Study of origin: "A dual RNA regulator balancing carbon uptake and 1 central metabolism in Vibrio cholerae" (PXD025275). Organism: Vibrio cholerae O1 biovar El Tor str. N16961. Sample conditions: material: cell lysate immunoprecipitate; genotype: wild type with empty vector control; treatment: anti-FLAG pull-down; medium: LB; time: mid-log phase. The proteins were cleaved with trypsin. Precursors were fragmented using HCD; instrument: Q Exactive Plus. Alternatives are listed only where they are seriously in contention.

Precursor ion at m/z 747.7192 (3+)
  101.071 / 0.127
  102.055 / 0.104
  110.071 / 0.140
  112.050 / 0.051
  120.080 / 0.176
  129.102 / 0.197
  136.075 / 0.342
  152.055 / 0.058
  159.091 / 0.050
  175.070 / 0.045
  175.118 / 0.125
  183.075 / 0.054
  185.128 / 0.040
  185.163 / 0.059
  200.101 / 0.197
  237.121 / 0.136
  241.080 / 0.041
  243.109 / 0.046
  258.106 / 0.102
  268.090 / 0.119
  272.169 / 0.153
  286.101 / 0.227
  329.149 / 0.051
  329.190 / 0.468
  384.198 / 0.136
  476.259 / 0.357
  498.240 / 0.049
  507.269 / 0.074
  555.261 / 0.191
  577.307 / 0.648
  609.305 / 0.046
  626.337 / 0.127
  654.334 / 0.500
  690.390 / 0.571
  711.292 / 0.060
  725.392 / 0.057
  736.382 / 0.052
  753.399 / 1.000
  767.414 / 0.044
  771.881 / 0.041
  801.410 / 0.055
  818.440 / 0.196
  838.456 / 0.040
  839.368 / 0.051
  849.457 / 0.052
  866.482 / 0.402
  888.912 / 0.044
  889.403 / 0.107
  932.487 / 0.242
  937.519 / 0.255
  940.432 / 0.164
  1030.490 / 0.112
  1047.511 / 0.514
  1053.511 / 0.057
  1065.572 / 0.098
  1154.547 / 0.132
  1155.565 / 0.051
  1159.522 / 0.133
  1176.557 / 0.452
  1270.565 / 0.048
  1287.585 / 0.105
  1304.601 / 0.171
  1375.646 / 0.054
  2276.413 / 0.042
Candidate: VFHNGVVIAQEDNQLTFGPR, confident, 99%
Formula: C100H153N29O30
Precursor mass error: +0.9 ppm
Explained intensity: 77%
Cleavages seen: 17 of 19
From protein: Large ribosomal subunit protein uL6 (rplF, Q9KNZ9)
Organism: Vibrio cholerae
Measured neutral mass: 2240.136 Da
Residues whose order the peaks leave open: V1-H3
Peak labels:
* 101.07 = imm Q
* 102.06 = imm E
* 110.07 = imm H
* 120.08 = imm F
* 175.12 = y1+
* 185.13 = internal IA
* 200.10 = internal AQ
* 243.11 = internal NQ
* 258.11 = internal QE
* 272.17 = y2+
* 329.19 = y3+
* 384.20 = b3+
* 476.26 = y4+
* 498.24 = b4+
* 555.26 = b5+
* 577.31 = y5+
* 626.34 = a6+
* 654.33 = b6+
* 690.39 = y6+
* 736.38 = b7-NH3+
* 753.40 = b7+
* 801.41 = y7-NH3+
* 818.44 = y7+
* 849.46 = b8-NH3+
* 866.48 = b8+
* 932.49 = y8+
* 937.52 = b9+
* 1030.49 = y9-NH3+
* 1047.51 = y9+
* 1065.57 = b10+
* 1159.52 = y10-NH3+
* 1176.56 = y10+
* 1287.59 = y11-NH3+
* 1304.60 = y11+
* 1375.65 = y12+